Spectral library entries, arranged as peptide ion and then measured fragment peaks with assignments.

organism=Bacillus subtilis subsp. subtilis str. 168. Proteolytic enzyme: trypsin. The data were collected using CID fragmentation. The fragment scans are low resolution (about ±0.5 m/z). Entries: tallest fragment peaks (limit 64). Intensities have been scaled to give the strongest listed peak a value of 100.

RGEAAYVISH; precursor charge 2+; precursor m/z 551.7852
{860.5, 100} [b8];
{947.5, 89} [b9];
{542.5, 72} [parent-H2O^2+];
{747.3, 53} [b7];
{861.6, 42} [b8 M+1];
{787.4, 38};
{543.3, 37};
{948.5, 34} [b9 M+1];
{243.1, 29} [y2];
{315.2, 29} [a3];
{533.6, 24};
{225.1, 23} [y2-H2O];
{534.3, 22};
{648.3, 17} [b6];
{788.4, 17};
{929.5, 16} [b9-H2O];
{748.4, 15} [b7 M+1];
{356.3, 12} [y3];
{374.3, 11} [b7^2+];
{529.0, 11};
{832.5, 9} [a8];
{474.3, 8};
{890.5, 8};
{833.5, 7};
{485.2, 7} [b5];
{946.8, 6};
{455.3, 6} [y4];
{524.4, 5};
{543.9, 5};
{770.5, 5};
{486.7, 5};
{873.5, 5};
{649.5, 5} [b6 M+1];
{535.3, 5};
{769.4, 4};
{843.5, 4} [b8-NH3];
{437.3, 4} [y4-H2O];
{316.1, 4};
{965.5, 4};
{930.5, 4};
{343.2, 4} [b3];
{515.7, 4};
{919.4, 4};
{719.4, 3} [a7];
{430.7, 3};
{917.5, 3};
{691.4, 3};
{760.5, 3} [y7];
{955.5, 3};
{156.1, 3} [y1];
{179.1, 3};
{244.1, 3};
{761.5, 3};
{226.2, 3};
{186.1, 3} [a2];
{618.4, 3} [y5];
{272.2, 3};
{690.8, 3};
{658.3, 3};
{297.2, 3};
{620.4, 2};
{500.6, 2};
{218.2, 2};
{790.6, 2}
How sure: 99%

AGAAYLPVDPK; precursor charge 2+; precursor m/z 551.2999
{668.4, 100} [y6];
{831.5, 98} [y7];
{858.6, 66} [b9];
{519.3, 48};
{542.1, 45} [parent-H2O^2+];
{434.2, 42} [b5];
{244.1, 42} [y2];
{902.6, 21} [y8];
{529.4, 20} [b6-H2O];
{406.3, 19} [a5];
{271.1, 19} [b4];
{528.6, 19};
{502.4, 17};
{533.3, 12};
{389.1, 11};
{844.5, 11};
{243.1, 11} [a4];
{487.4, 10} [y9^2+];
{743.5, 10} [b8];
{542.8, 10};
{226.2, 10} [y2-H2O];
{809.5, 8};
{312.1, 8};
{476.3, 8};
{200.0, 7} [b3];
{405.2, 7};
{598.4, 6};
{465.7, 6};
{359.3, 6} [y3];
{486.7, 6};
{555.5, 5} [y5];
{322.2, 5};
{669.1, 4};
{731.6, 4};
{534.4, 4};
{451.6, 4};
{857.7, 4};
{530.2, 4};
{504.3, 4};
{938.6, 4};
{419.4, 4};
{544.7, 3};
{425.1, 3};
{472.0, 3};
{575.4, 3};
{363.2, 3};
{384.3, 3};
{377.3, 3};
{416.4, 3};
{458.4, 3} [y4];
{518.5, 3};
{397.4, 3};
{391.3, 3};
{265.2, 3};
{431.2, 2};
{930.6, 2};
{833.5, 2};
{673.4, 2};
{445.3, 2};
{931.7, 2};
{527.5, 2};
{832.6, 2} [y7 M+1];
{686.5, 2};
{468.4, 2}
How sure: 99%

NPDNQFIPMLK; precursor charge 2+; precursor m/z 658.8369
{488.3, 100} [y4];
{601.7, 48} [y5 or y10^2+];
{649.7, 40} [parent-H2O^2+];
{829.4, 35} [b7];
{812.4, 32} [b7-NH3];
{493.2, 29};
{580.1, 25};
{857.9, 22};
{641.6, 22};
{990.6, 21} [y8];
{748.4, 19} [y6];
{650.4, 19};
{446.3, 16};
{380.2, 14};
{699.4, 12} [b6-NH3];
{640.4, 11};
{876.7, 8} [y7];
{465.3, 7};
{309.1, 7} [b3-H2O];
{623.6, 6};
{617.4, 6};
{602.4, 5};
{489.4, 5} [y4 M+1];
{569.4, 5} [b5];
{682.5, 5};
{552.4, 5};
{642.5, 5};
{1170.1, 5};
{542.1, 5};
{716.4, 5} [b6];
{811.3, 5};
{800.6, 4};
{795.4, 4};
{830.5, 4} [b7 M+1];
{428.3, 4};
{1170.8, 4} [b10];
{441.2, 4} [b4];
{391.3, 4} [y3];
{991.5, 4} [y8 M+1];
{475.3, 4};
{715.4, 4};
{646.7, 4};
{593.1, 3};
{470.3, 3} [y4-H2O];
{292.1, 3};
{856.9, 3};
{606.4, 3};
{536.5, 3};
{535.2, 3};
{896.5, 3};
{928.6, 3};
{698.5, 3};
{819.5, 3};
{667.5, 3};
{879.0, 3};
{784.5, 3};
{1105.7, 3} [y9];
{1081.7, 3};
{631.7, 3};
{455.2, 3};
{637.7, 3};
{858.6, 3};
{813.3, 3} [b7-NH3 M+1];
{776.6, 3}
How sure: 99%

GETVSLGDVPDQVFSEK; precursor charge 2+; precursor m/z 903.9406
{949.5, 100} [y8];
{1220.6, 56} [y11];
{858.4, 27} [b9];
{1163.6, 24} [y10];
{840.5, 22} [b9-H2O];
{1048.5, 20} [y9];
{885.6, 19};
{1420.8, 14} [y13];
{894.3, 13};
{822.4, 12};
{886.5, 11};
{1333.8, 9} [y12];
{510.3, 7} [y4];
{1297.7, 7} [b13];
{1234.7, 6};
{551.3, 6};
{927.4, 6};
{569.4, 6} [b6-H2O];
{895.0, 6} [parent-H2O^2+];
{880.6, 5};
{587.3, 5} [b6];
{788.4, 5};
{1444.7, 5} [b14];
{759.4, 5} [b8];
{741.5, 5} [b8-H2O];
{737.5, 4} [y6];
{435.2, 4};
{341.1, 4};
{757.5, 4};
{723.4, 4};
{781.4, 4};
{873.1, 4};
{811.1, 4};
{819.2, 4};
{950.2, 4};
{782.7, 4};
{881.7, 4};
{609.3, 4} [y5];
{1136.6, 4};
{528.4, 4};
{1026.6, 4};
{1207.7, 4};
{711.2, 3};
{1422.8, 3};
{772.5, 3};
{608.4, 3};
{783.4, 3};
{644.4, 3} [b7];
{642.3, 3};
{1164.5, 3} [y10 M+1];
{859.5, 3} [b9 M+1];
{363.2, 3} [y3];
{853.7, 3};
{839.6, 3};
{852.6, 3} [y7];
{472.2, 3};
{984.2, 3};
{753.8, 3};
{876.7, 3};
{830.4, 3} [a9];
{810.2, 3};
{1423.7, 3};
{941.6, 3};
{872.3, 3}
How sure: 99%